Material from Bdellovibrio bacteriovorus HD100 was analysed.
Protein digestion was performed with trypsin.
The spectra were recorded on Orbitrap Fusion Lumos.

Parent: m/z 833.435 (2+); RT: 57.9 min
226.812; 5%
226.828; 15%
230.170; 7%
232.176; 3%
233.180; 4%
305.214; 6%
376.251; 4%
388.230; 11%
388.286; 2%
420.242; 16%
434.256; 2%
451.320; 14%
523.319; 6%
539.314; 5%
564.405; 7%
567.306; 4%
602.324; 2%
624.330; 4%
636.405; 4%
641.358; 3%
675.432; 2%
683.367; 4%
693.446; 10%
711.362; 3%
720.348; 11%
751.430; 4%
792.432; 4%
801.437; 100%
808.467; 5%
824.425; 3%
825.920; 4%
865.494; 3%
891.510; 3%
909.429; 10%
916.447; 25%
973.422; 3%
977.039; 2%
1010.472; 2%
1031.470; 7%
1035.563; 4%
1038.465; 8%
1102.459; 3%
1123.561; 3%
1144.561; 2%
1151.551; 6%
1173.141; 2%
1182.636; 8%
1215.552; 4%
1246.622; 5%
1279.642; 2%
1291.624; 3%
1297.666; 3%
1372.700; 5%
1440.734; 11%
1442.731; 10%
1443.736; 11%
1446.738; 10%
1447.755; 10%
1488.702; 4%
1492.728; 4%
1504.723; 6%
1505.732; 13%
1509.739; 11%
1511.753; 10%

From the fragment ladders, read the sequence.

A precursor at m/z 833.435 with charge 2+ means a neutral mass of 1664.855 Da.

From the C-terminus, the y series, with water plus one proton (19.018) as its origin:
y1 451.320: +432.302 = K(+304.21)
y2 564.405: +113.085 = L/I
y3 693.446: +129.041 = E
y4 808.467: +115.021 = D
y ion 1246.622: +438.155 = residues left unassigned
Final y -> MH+: 419.24 = D with the terminal +304.21

Stepping through the b ions from the N-terminus, beginning from a proton (1.007):
b1 420.242: +419.235 = D with the terminal +304.21
b2 567.306: +147.064 = F
b3 624.330: +57.024 = G
b4 711.362: +87.032 = S
b6 973.422: +262.060 = a gap (could be D + M(+15.99), in either order)
b7 1102.459: +129.037 = E
b8 1215.552: +113.093 = L/I
Whole peptide (MH+, less water) minus the last b ion: 432.30 = K(+304.21)

b 711.362 plus y 808.467 differs from the neutral mass plus two protons by 147.04 = M(+15.99)

Match: [TMTpro]-DFGSM[Oxidation]DELK[TMTpro], calculated mass 1664.858 Da. These steps cannot tell L from I.

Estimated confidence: 0.99
Annotation: 305.214 whole tag, 420.242 b1, 451.320 y1, 539.314 a2, 564.405 y2, 567.306 b2, 624.330 b3, 675.432 y3-H2O, 683.367 a4, 693.446 y3, 711.362 b4, 801.437 prec-CH4SO++, 808.467 y4, 824.425 prec-H2O++, 891.510 y5-CH4SO, 909.429 b6-CH4SO, 973.422 b6, 1035.563 y7-CH4SO, 1038.465 b7-CH4SO, 1102.459 b7, 1151.551 b8-CH4SO, 1182.636 y8-CH4SO, 1215.552 b8, 1246.622 y8